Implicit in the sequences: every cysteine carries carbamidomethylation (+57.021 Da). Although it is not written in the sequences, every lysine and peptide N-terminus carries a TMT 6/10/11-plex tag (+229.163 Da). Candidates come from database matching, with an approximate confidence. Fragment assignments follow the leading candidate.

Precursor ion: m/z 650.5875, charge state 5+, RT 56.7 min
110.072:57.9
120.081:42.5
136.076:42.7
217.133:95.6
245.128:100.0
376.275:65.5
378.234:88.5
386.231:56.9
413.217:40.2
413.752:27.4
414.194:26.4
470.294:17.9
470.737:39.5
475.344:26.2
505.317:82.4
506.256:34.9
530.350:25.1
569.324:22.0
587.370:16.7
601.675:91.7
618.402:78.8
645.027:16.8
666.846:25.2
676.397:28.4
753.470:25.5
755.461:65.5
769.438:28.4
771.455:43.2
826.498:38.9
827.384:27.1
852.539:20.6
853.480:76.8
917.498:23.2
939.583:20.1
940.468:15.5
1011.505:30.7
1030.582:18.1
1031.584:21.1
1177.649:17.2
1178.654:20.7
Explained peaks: 136.08 is imm. Y; 376.28 is y1; 475.34 is y2; 753.47 is b5; 852.54 is b6; 1030.58 is b15-NH3++
Proposed peptide: VIPVDVYVPGCPPKPEAIIDGVVK (60%)
Measured neutral mass: 3247.901 Da

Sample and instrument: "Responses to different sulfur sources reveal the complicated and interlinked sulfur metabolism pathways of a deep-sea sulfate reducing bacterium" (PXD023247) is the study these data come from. This sample is of Oceanidesulfovibrio marinus origin. Sample details: run type: fraction series; strain: CS1; material: cells. Protease used: trypsin. Fragmentation: HCD; instrument: Q Exactive Plus.